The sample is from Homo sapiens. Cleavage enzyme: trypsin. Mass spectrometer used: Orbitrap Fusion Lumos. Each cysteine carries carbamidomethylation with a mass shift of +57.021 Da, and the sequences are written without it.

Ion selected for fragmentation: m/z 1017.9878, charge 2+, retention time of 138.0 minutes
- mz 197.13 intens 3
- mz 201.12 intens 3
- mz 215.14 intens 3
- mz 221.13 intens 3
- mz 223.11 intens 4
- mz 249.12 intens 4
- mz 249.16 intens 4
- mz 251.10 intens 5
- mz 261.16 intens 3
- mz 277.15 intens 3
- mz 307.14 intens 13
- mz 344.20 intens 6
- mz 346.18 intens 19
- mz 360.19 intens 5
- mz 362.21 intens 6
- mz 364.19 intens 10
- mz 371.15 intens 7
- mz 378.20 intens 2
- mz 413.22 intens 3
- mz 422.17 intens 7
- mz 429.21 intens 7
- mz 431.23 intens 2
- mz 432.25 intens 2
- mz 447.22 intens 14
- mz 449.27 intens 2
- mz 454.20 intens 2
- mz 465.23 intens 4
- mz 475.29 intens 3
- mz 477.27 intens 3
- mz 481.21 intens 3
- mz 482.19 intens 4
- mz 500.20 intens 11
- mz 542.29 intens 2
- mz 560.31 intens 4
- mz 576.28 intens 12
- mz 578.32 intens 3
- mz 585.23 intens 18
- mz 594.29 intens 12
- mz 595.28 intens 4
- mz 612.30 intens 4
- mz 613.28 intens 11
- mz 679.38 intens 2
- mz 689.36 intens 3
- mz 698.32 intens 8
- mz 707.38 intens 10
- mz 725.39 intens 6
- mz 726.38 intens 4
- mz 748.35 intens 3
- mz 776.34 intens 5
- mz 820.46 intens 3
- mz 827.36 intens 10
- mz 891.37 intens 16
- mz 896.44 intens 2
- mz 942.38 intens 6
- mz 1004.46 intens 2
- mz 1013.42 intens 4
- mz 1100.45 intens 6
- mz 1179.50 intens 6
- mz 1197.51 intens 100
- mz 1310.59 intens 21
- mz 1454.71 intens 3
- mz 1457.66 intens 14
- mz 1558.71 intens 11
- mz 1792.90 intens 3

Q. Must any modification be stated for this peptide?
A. Nope.

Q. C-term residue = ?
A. Lysine [K].

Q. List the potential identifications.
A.
- ISYLTFLPSADEIYDCK - 0.99

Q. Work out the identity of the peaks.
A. 197.13: internal-LT-H2O; 201.12: b2; 215.14: internal-LT; 221.13: internal-TF-CO; 223.11: internal-SY-CO; 249.12: internal-TF; 249.16: internal-YL-CO; 251.10: internal-SY; 261.16: internal-FL; 277.15: internal-YL; 307.14: y2; 344.20: internal-LTF-H2O; 346.18: b3-H2O; 360.19: internal-YLT-H2O; 362.21: internal-LTF; 364.19: b3; 371.15: internal-PSAD; 378.20: internal-YLT; 422.17: y3; 449.27: a4; 465.23: internal-SYLT; 475.29: internal-LTFL; 477.27: b4; 500.20: internal-PSADE; 560.31: b5-H2O; 578.32: b5; 585.23: y4; 613.28: internal-PSADEI; 698.32: y5; 707.38: b6-H2O; 725.39: b6; 820.46: b7-H2O; 827.36: y6; 942.38: y7; 1013.42: y8; 1100.45: y9; 1179.50: y10-H2O; 1197.51: y10; 1310.59: y11; 1457.66: y12; 1558.71: y13

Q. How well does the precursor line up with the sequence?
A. Error -2.2 ppm vs. calculated m/z 1017.9901.

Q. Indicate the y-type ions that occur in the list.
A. y2, y3, y4, y5, y6, y7, y8, y9, y10, y11, y12 and y13.

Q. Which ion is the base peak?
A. m/z 1197.51 is identified as y10, representing the last 10 residues (PSADEIYDCK), charge 1+.

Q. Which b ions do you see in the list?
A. b2, b3, b4, b5 and b6.